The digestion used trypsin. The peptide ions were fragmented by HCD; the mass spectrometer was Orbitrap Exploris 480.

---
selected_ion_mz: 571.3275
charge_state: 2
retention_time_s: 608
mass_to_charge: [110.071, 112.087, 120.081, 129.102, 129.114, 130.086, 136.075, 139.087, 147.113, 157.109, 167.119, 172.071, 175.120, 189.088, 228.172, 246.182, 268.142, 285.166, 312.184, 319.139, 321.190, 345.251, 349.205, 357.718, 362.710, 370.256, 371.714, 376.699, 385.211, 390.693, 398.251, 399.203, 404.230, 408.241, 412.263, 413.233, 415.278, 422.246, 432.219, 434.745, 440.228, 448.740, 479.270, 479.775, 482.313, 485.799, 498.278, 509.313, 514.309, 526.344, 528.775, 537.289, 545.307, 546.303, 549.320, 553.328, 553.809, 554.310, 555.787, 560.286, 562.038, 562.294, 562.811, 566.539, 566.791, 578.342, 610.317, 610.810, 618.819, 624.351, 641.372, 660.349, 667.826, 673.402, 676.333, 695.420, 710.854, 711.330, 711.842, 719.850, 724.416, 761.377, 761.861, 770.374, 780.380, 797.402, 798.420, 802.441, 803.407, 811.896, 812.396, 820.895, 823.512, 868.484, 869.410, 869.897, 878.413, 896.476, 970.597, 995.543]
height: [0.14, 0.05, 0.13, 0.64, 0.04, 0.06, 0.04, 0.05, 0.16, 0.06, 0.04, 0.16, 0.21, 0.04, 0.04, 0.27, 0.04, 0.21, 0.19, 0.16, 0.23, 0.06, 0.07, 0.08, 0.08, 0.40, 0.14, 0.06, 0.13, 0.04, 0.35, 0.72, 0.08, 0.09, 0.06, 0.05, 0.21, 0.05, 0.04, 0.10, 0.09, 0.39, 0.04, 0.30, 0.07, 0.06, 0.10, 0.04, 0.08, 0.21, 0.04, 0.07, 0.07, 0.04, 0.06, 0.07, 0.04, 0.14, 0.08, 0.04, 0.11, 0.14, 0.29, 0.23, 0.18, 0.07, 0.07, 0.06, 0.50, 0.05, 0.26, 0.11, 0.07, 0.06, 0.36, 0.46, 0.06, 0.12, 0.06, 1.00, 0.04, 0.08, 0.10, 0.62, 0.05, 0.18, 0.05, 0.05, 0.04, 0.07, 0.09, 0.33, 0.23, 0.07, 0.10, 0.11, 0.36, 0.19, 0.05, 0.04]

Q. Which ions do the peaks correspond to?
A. 147.11 [y1 +K] | 246.18 [y2 +V] | 345.25 [y3 +V] | 482.31 [y4 +H] | 695.42 [y7 +GGV] | 823.51 [y8 +K] | 412.26 [y8++] | 970.60 [y9 +F] | 485.80 [y9++] | 514.31 [y10++ +G] | 172.07 [b2 +NG] | 319.14 [b3 +F] | 660.35 [b7] | 797.40 [b8 +H] | 399.20 [b8++] | 896.48 [b9 +V] | 448.74 [b9++] | 995.54 [b10 +V] | 498.28 [b10++] | 129.10 [y1-H2O] | 130.09 [y1-NH3] | 228.17 [y2-H2O] | 780.38 [b8-NH3] | 390.69 [b8-NH3++] | 440.23 [b9-NH3++] | 868.48 [a9] | 562.81 [precursor-NH3++] | 110.07 [H immonium] | 120.08 [F immonium]

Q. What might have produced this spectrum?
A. NGFKGGVHVVK
How sure: 99%
Other candidates: none found

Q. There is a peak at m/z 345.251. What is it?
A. Identity of m/z 345.251: y3 - the last 3 residues (VVK), charge 1+.

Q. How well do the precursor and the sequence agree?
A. Calculated m/z 571.3275 implies an error of +0.1 ppm.

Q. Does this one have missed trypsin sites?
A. 1 in total, after K4.